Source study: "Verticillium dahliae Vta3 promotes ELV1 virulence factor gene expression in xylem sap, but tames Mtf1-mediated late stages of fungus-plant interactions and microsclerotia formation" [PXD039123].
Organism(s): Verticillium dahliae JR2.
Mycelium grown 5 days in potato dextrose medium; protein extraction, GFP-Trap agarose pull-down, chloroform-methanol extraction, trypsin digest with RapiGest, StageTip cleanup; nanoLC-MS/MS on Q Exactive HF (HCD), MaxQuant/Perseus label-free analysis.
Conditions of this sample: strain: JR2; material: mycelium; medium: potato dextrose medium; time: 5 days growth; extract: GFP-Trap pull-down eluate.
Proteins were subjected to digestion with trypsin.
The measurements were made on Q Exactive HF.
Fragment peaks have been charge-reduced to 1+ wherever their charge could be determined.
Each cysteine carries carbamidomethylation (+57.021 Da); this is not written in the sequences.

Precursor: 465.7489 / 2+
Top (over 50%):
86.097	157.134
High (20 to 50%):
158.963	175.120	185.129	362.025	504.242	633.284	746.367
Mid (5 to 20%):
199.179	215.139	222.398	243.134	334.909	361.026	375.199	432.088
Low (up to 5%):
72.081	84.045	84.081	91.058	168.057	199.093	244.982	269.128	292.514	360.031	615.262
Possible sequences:
1) ALLEEAER (99%)
Molecular formula: C39H67N11O15 | Calculated mass: 929.4818 Da | Precursor error: +1.5 ppm | Bond coverage: 5 of 7 | Protein's organism: Verticillium dahliae | Stretches of unproven order: A1-L2, A6-E7
Fragment assignments: 86.10 (imm(L/I)), 157.13 (a2), 185.13 (b2), 746.37 (y6), 633.28 (y5), 504.24 (y4), 175.12 (y1), 215.14 (internal LE-CO), 375.20 (y3), 243.13 (internal LE), 84.05 (imm(E-H2O))